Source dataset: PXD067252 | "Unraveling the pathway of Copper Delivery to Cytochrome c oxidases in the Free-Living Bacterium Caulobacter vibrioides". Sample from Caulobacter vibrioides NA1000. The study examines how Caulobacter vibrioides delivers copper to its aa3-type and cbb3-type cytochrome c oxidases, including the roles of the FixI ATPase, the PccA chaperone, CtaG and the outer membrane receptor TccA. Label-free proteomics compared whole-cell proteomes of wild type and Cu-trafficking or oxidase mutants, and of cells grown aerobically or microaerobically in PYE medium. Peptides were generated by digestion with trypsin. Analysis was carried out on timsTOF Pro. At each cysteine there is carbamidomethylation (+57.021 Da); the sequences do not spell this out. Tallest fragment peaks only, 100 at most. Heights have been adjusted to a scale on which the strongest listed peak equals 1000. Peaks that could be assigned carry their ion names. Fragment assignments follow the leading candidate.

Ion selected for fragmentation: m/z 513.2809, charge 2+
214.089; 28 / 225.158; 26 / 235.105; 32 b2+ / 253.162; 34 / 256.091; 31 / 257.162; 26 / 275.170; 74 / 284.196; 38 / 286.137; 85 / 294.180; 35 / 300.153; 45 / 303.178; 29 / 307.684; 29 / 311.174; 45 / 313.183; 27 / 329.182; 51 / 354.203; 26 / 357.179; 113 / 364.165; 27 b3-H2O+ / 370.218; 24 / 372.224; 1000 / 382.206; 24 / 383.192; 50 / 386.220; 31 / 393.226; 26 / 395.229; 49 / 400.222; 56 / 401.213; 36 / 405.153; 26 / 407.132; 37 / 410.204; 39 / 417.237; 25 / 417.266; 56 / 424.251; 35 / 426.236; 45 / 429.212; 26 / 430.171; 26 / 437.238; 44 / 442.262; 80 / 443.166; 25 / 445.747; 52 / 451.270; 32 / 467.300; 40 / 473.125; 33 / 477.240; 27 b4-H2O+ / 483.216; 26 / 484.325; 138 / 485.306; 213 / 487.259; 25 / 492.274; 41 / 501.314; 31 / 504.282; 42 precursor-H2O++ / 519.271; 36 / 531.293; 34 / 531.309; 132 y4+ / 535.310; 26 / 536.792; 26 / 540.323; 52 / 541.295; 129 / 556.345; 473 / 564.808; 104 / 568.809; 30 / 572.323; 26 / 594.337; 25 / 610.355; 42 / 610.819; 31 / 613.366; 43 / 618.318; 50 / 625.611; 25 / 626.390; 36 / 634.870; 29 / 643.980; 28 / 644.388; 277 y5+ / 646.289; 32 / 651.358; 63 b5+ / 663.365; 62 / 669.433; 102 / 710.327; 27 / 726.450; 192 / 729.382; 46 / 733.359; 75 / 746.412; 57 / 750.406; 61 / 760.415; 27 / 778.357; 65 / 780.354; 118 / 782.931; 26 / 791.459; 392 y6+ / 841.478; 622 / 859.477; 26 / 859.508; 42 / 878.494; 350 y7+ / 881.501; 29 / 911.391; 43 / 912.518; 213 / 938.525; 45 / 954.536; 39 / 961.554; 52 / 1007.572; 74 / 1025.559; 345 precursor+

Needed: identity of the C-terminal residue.
K (lysine).

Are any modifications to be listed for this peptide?
Negative.

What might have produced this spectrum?
FSFIRPMK
Probability: 0.99
Another precursor seems to contribute: LADGLALPAGK, 2+, precursor 513.30. Ions: 275.170 y3+ | 300.153 b3+ | 357.179 b4+ | 372.224 y4+ | 485.306 y5+ | 541.295 b6+ | 556.345 y6+ | 726.450 y8+ | 841.478 y9+ | 912.518 y10+